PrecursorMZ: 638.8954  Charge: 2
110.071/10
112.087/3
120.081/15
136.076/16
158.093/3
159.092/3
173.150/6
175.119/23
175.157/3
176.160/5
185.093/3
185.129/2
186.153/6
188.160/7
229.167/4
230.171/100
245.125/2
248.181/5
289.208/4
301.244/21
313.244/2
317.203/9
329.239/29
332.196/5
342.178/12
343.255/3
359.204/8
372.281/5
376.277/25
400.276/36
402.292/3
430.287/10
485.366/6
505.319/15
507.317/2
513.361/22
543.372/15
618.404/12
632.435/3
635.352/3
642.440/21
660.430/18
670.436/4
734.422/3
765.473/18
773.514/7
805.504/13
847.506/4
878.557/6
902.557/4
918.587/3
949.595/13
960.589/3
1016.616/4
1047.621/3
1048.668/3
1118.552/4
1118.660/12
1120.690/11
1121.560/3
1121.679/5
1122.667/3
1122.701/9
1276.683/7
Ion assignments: {"y(1)": 175.119, "y(3)": 359.204, "y(5)": 635.352, "y(6)": 734.422, "y(7)": 847.506, "y(8)": 960.589, "b(1)": 317.203, "b(2)": 430.287, "b(3)": 543.372, "b(4)": 642.440, "b(5)": 805.504, "b(6)": 918.587, "y(1)-NH3": 158.093, "y(2)-NH3": 245.125, "y(3)-NH3": 342.178, "a(1)": 289.208, "a(2)": 402.292, "R-NH3 immonium": 112.087, "Y immonium": 136.076, "whole tag": 230.171}
Candidates, best first:
- [TMT6plex]-SLLVYIPSR, almost certain
Mods: a TMT 6/10/11-plex tag on the N-terminus | Chemical formula: C57[13C]4H102N13[15N]O15 | Precursor error: +0.7 ppm | Intensity explained: 40% | Cleavages seen: 7 of 8 | Organism: Homo sapiens | Peptide ends: one end was not made by the enzyme

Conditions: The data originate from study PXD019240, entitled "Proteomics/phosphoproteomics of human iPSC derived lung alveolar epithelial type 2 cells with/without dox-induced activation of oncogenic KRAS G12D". Sample: Homo sapiens. Sample details: strain: iPSC line with NKX2-1 GFP and SFTPC tdTomato reporters; material: iPSC-derived alveolar epithelial type 2 cells; genotype: doxycycline-inducible KRAS G12D in AAVS1; extract: whole proteome; tmt mix: doxycycline vs vehicle. Digestion was done with trypsin. The mass spectrometer used for acquisition was Q Exactive HF-X. Fragment peaks have been charge-reduced to 1+ wherever their charge could be determined.